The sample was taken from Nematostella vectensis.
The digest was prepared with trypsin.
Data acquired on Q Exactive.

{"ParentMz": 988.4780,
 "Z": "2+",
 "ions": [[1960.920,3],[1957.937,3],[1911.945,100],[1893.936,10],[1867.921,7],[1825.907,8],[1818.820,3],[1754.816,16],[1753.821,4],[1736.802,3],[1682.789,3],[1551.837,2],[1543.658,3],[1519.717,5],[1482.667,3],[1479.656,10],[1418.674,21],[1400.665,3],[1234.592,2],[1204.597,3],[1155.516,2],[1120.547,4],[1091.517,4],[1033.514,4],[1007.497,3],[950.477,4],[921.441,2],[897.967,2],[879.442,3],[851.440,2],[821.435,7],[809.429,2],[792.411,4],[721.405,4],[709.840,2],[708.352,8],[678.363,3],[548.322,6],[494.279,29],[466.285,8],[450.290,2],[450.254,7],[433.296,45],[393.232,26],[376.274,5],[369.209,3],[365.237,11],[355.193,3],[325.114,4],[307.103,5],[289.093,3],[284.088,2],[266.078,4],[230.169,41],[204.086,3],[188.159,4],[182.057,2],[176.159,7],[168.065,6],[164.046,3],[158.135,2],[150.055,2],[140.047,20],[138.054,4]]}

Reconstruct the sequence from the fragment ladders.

The precursor m/z of 988.4780 at charge 2+ translates to a neutral mass of 1974.941 Da.

y ladder, read from the C-terminal end, beginning with water plus a proton (19.018):
y1 376.274: +357.256 = K(+229.16)
y2 433.296: +57.022 = G
y3 548.322: +115.026 = D
y4 708.352: +160.030 = C(+57.02)
y5 821.435: +113.083 = L/I
y6 950.477: +129.042 = E
y? 1482.667: +532.190 = an unresolved gap
Step from the final y ion to the whole peptide (MH+): 493.28 = tentatively T + Y, after taking off the terminal +229.16, order unknown

With a proton (1.007) as the starting point, the b ladder from the N-terminus reads:
b1 393.232: +392.225 = Y with the terminal +229.16
b2 494.279: +101.047 = T
b4 678.363: +184.084 = tentatively P + S, order unknown
b5 792.411: +114.048 = N
b6 879.442: +87.031 = S
b8 1155.516: +276.074 = tentatively E + M(+15.99), order unknown
b? 1543.658: +388.142 = an unresolved gap
(MH+ - H2O) less the final b ion: 414.28 = tentatively G + K(+229.16), order unknown

Across the two ladders, b 879.442 to the complement of y 950.477: 147.04 = M(+15.99)

These steps get as far as (tmt)-YT{184.084}NSM(ox)ELC(cam)DGK(tmt), leaving the gaps open. Any L could be I.

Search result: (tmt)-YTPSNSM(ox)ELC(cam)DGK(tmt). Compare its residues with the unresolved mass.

PS weighs 184.085, for the gap of 184.084.
Peptide mass: 1974.943 Da (calculated).

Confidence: 99%
Annotated peaks:
230.169 → cleaved tag
365.237 → a1
376.274 → y1
393.232 → b1
433.296 → y2
466.285 → a2
494.279 → b2
548.322 → y3
678.363 → b4
708.352 → y4
792.411 → b5
821.435 → y5
851.440 → a6
879.442 → b6
950.477 → y6
1033.514 → y7-CH4SO
1091.517 → b8-CH4SO
1120.547 → y8-CH4SO
1155.516 → b8
1204.597 → b9-CH4SO
1234.592 → y9-CH4SO
1418.674 → y11-CH4SO
1479.656 → b11-CH4SO
1482.667 → y11
1519.717 → y12-CH4SO
1543.658 → b11